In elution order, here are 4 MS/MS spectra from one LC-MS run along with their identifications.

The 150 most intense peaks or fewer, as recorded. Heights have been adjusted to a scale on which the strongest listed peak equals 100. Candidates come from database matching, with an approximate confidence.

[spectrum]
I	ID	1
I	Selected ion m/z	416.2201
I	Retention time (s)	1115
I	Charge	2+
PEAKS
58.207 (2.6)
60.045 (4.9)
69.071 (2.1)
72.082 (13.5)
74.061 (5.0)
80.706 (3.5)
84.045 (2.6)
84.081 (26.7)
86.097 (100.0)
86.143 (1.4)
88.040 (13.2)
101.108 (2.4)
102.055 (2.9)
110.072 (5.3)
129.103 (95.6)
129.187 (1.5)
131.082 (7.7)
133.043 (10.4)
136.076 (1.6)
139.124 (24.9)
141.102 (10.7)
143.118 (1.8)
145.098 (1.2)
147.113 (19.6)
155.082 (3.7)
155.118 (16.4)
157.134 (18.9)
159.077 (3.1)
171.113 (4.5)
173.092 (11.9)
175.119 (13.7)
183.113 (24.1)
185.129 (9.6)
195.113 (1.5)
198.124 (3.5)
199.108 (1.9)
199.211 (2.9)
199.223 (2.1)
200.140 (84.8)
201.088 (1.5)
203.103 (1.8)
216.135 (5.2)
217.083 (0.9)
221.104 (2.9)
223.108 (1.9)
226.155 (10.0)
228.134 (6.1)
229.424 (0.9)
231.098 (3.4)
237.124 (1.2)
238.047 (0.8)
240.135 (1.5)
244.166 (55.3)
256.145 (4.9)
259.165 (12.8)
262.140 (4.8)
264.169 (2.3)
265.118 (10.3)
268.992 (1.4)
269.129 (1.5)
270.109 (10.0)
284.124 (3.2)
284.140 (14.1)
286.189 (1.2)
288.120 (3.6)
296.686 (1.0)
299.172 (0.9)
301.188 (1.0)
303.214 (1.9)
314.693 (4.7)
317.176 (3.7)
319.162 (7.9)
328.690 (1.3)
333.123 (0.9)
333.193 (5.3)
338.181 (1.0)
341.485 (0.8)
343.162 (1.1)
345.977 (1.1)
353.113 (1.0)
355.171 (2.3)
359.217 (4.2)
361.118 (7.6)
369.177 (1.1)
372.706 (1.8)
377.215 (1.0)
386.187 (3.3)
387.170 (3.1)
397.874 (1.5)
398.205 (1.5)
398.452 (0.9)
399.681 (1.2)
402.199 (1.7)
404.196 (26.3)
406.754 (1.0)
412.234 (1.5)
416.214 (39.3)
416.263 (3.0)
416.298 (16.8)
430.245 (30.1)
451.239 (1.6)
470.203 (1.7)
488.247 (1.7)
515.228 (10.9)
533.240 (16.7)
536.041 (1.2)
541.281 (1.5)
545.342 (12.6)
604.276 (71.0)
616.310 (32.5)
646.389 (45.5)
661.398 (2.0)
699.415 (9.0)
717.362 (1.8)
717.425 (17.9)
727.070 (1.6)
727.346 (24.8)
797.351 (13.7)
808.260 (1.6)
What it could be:
#1 SKGEPWK 90%
Bond coverage: 5 of 6
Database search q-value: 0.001
Protein: FAD:protein FMN transferase (apbE, A0A0B7GS75)
Precursor neutral mass: 830.426 Da
Marked peaks: y1-H2O+ 129.103; y5+ 616.310; y3+ 430.245; immonium K-NH3 84.081; y1+ 147.113; y2+ 333.193; b2+ 216.135; a1+ 60.045; b2-H2O+ 198.124; immonium E 102.055; immonium E-H2O 84.045; immonium K 101.108; b2-NH3+ 199.108; y6++ 372.706; b4+ 402.199; y3-H2O+ 412.234; y4-H2O+ 541.281
Apparently also in the isolation window: NIAEC[Carbamidomethyl]PK, 2+, precursor 416.21. Ions: b2+ 228.134; y2+ 244.166; b3+ 299.172; y3+ 404.196; y4+ 533.240; y5+ 604.276; y6+ 717.362

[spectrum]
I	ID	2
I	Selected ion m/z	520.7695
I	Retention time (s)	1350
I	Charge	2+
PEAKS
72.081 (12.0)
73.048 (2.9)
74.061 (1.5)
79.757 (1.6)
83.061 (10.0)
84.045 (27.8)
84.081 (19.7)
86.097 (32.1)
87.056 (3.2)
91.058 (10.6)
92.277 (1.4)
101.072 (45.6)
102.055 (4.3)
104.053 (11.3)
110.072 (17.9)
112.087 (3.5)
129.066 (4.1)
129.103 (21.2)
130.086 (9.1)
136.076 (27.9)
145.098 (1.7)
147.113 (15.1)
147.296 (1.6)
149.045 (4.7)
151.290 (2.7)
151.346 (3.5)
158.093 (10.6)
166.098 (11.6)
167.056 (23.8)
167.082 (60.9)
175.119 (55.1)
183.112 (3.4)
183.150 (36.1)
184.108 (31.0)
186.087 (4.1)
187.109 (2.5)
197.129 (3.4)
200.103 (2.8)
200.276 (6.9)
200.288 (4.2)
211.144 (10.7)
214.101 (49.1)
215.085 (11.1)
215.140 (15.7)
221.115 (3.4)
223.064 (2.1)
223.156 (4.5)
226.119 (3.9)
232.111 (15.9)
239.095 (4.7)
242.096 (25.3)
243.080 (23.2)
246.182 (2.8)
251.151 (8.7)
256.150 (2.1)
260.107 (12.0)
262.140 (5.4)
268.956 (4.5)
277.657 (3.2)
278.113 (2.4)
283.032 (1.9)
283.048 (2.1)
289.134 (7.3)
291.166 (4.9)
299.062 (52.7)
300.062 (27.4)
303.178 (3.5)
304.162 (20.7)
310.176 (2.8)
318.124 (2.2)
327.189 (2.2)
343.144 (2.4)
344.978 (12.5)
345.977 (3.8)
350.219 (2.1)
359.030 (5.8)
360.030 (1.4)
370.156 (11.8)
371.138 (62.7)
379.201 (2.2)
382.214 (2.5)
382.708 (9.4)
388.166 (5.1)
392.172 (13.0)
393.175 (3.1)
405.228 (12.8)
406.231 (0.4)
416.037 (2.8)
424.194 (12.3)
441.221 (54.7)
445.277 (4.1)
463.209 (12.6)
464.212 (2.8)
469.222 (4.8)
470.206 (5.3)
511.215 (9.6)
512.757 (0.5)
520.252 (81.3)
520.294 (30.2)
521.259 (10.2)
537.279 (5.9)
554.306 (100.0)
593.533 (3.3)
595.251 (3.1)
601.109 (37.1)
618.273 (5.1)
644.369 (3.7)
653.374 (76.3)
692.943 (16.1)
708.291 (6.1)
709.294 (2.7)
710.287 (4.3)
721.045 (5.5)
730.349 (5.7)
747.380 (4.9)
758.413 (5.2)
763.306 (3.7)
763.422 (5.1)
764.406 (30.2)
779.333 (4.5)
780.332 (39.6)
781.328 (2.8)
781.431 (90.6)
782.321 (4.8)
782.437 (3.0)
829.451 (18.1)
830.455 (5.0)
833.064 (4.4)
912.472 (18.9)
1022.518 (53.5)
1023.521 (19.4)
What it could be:
#1 QMQVLHER 99%
Bond coverage: 7 of 7
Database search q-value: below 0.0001
Protein: Peptidase M16 (FUT82_13050, A0A0B7GR12)
Precursor neutral mass: 1039.524 Da
Marked peaks: y4+ 554.306; y6+ 781.431; y5+ 653.374; b3-NH3+ 371.138; y1+ 175.119; y3+ 441.221; a1+ 101.072; immonium L/I 86.097; y6-NH3+ 764.406; immonium E-H2O 84.045; b2-H2O+ 242.096; b2-NH3+ 243.080; y2+ 304.162; y7+ 912.472; immonium H 110.072; a2+ 232.111; y3-NH3+ 424.194; b2+ 260.107; immonium V 72.081; b3-H2O+ 370.156; immonium M 104.053; y1-NH3+ 158.093; y6-NH3++ 382.708; internal LH 251.151; y4-NH3+ 537.279; b4-NH3+ 470.206; y6-H2O+ 763.422; b3+ 388.166; b4-H2O+ 469.222; internal LH-CO 223.156; immonium E 102.055; immonium R-NH3 112.087; y4++ 277.657; y6+ isotope 782.437; y6-H2O++ 382.214; y5++ 327.189; internal VLH 350.219

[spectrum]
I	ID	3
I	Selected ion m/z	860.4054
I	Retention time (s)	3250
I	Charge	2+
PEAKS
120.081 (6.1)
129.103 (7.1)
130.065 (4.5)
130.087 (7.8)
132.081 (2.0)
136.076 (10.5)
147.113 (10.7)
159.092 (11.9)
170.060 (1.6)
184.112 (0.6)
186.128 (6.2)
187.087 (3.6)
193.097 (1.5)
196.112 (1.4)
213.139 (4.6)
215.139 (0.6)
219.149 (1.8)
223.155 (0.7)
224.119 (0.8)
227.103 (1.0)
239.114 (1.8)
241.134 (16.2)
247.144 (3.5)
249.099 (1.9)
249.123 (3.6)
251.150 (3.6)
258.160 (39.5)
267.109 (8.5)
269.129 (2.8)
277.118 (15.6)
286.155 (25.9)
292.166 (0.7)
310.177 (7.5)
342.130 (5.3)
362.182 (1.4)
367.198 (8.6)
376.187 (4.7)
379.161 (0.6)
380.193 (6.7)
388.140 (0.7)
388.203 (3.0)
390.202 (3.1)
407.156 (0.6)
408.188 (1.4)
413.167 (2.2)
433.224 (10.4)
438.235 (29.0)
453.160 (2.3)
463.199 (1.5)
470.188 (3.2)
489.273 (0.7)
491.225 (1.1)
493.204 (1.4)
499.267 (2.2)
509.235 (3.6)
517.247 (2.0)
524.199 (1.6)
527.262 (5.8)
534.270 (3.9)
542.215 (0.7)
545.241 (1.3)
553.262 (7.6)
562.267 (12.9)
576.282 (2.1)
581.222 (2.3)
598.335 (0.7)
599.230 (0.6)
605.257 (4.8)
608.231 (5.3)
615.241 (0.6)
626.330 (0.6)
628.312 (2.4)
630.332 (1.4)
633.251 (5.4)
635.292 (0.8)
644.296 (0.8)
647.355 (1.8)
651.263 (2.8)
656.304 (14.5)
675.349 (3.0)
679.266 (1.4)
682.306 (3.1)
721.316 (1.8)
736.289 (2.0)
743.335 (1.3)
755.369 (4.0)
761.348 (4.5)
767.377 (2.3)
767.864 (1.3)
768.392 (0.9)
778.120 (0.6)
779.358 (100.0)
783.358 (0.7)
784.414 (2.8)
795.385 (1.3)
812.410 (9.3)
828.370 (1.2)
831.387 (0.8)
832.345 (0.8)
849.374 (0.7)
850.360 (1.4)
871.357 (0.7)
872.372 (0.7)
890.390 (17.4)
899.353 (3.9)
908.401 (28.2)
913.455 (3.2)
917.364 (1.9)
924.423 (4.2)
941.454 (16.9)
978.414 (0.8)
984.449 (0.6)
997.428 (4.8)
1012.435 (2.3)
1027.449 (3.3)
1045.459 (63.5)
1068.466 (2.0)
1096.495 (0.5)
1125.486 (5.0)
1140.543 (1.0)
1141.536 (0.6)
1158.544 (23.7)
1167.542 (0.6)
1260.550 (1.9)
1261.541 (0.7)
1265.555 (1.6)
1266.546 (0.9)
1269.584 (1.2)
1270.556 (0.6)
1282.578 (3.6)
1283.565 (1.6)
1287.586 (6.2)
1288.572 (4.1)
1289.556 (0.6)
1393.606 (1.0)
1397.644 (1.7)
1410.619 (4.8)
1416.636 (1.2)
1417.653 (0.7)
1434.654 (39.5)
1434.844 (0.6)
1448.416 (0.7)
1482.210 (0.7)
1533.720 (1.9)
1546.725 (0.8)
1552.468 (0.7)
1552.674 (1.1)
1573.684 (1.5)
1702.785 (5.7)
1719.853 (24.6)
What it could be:
#1 WVFEIHEPEDAGYK 99%
Bond coverage: 13 of 13
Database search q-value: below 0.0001
Precursor neutral mass: 1718.796 Da
Marked peaks: y7+ 779.358; y9+ 1045.459; a2+ 258.160; y12+ 1434.654; y4+ 438.235; y8+ 908.401; b2+ 286.155; y10+ 1158.544; y8-H2O+ 890.390; b7+ 941.454; internal FE 277.118; b4+ 562.267; immonium W 159.092; y1+ 147.113; immonium Y 136.076; b3+ 433.224; b6+ 812.410; y3+ 367.198; internal HE 267.109; y1-NH3+ 130.087; y5+ 553.262; y2+ 310.177; y1-H2O+ 129.103; internal EIH 380.193; y11+ 1287.586; immonium F 120.081; internal FEIH 527.262; internal PEDAGY 633.251; internal PED 342.130; internal VFE 376.187; y7-H2O+ 761.348; a4+ 534.270; internal IH 251.150; b10+ 1282.578; internal EIHE 509.235; internal FE-CO 249.123; internal VF 247.144; y9-H2O+ 1027.449; a7+ 913.455; internal PEDAG 470.188; internal FEI 390.202; y6+ 682.306; b5+ 675.349; a6+ 784.414; internal PEDA 413.167; internal HE-H2O 249.099; y13+ 1533.720; a5+ 647.355; internal VF-CO 219.149; internal HE-CO 239.114; b13+ 1573.684; internal HEPE 493.204; internal EIH-H2O 362.182; y12-H2O+ 1416.636; y11-H2O+ 1269.584; internal EP 227.103; y10-H2O+ 1140.543; y11-H2O++ 635.292; y11++ 644.296; y2-H2O+ 292.166; internal IH-CO 223.155; internal VFEI 489.273; b9+ 1167.542; y11-NH3+ 1270.556; y10-H2O+ isotope 1141.536; internal DAGY 407.156

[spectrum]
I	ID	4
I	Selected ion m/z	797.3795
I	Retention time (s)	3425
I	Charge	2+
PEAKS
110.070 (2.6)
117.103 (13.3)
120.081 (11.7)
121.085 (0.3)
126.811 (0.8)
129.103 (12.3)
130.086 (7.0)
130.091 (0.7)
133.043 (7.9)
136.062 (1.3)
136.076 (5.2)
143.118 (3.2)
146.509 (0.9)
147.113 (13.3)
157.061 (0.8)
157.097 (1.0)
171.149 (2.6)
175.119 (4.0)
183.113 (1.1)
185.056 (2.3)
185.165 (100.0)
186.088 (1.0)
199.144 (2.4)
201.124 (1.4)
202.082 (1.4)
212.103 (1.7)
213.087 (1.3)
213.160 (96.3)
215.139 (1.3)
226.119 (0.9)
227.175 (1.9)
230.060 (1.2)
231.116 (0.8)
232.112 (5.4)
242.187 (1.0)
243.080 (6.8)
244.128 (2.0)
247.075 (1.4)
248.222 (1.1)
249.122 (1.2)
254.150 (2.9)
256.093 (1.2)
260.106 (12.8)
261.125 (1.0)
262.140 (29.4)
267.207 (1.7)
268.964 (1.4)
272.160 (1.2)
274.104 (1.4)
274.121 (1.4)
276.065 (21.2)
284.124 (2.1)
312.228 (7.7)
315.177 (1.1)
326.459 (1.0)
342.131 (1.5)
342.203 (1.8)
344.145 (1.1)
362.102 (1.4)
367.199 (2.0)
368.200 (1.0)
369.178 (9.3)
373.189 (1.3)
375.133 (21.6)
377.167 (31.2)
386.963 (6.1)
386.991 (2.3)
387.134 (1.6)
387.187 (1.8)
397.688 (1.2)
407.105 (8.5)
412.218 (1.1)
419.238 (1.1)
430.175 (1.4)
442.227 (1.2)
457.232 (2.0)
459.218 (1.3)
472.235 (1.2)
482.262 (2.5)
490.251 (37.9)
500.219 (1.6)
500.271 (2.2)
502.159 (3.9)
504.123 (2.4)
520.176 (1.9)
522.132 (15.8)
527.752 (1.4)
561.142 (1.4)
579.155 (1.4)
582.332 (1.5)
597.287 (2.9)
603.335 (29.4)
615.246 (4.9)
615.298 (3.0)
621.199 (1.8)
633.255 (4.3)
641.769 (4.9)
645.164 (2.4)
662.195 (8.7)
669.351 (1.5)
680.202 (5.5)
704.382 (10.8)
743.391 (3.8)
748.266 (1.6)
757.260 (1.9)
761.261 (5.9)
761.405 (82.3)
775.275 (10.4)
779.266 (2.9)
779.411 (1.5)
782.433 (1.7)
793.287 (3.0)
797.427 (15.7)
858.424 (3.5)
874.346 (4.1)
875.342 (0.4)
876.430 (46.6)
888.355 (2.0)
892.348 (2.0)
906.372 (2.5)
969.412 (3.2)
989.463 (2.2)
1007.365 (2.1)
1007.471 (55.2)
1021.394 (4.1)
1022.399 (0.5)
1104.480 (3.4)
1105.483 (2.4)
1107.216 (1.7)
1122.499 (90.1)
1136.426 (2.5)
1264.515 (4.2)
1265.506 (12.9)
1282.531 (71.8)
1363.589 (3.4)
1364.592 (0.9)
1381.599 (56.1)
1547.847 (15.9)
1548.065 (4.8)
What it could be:
#1 LVVC[Carbamidomethyl]DMDGTLLDDK 99%
Bond coverage: 12 of 13
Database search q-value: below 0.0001
Protein: Cof-like hydrolase (FUT82_11570, A0A0B7GVP6)
Precursor neutral mass: 1592.744 Da
Marked peaks: a2+ 185.165; b2+ 213.160; y10+ 1122.499; y7+ 761.405; y11+ 1282.531; y12+ 1381.599; y9+ 1007.471; y8+ 876.430; y4+ 490.251; y3+ 377.167; y2+ 262.140; y5+ 603.335; internal VC[Carbamidomethyl]D 375.133; internal C[Carbamidomethyl]D 276.065; internal C[Carbamidomethyl]DMD 522.132; y1+ 147.113; y11-NH3+ 1265.506; internal VC[Carbamidomethyl] 260.106; y1-H2O+ 129.103; y6+ 704.382; internal C[Carbamidomethyl]DM 407.105; immonium C(cam) 133.043; b3+ 312.228; y1-NH3+ 130.086; internal VC[Carbamidomethyl]-CO 232.112; y11++ 641.769; y11-NH3++ 633.255; y11-H2O+ 1264.515; y7-H2O+ 743.391; y8-H2O+ 858.424; y12-H2O+ 1363.589; y10-H2O+ 1104.480; internal GTL-H2O 254.150; internal VV-CO 171.149; internal VV 199.144; y10-H2O+ isotope 1105.483; y9-H2O+ 989.463; y2-H2O+ 244.128; internal LLDD 457.232; internal LL 227.175; internal DGTL 387.187; internal LLD 342.203; internal DGT 274.104; internal DM 247.075; internal DMD 362.102; internal TL 215.139; internal GTL 272.160; internal DGT-H2O 256.093; internal LDD 344.145; y12-H2O+ isotope 1364.592

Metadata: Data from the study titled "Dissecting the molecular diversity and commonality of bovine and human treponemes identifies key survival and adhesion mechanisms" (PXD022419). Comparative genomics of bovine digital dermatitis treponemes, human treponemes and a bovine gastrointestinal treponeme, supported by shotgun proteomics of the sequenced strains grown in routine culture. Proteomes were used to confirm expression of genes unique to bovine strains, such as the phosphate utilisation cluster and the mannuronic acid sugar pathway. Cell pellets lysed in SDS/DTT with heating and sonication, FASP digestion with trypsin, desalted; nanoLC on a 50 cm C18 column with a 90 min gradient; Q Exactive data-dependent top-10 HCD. Sample conditions: organism: Treponema phagedenis; material: cell pellet. Proteins were proteolysed with trypsin. Measured on Q Exactive.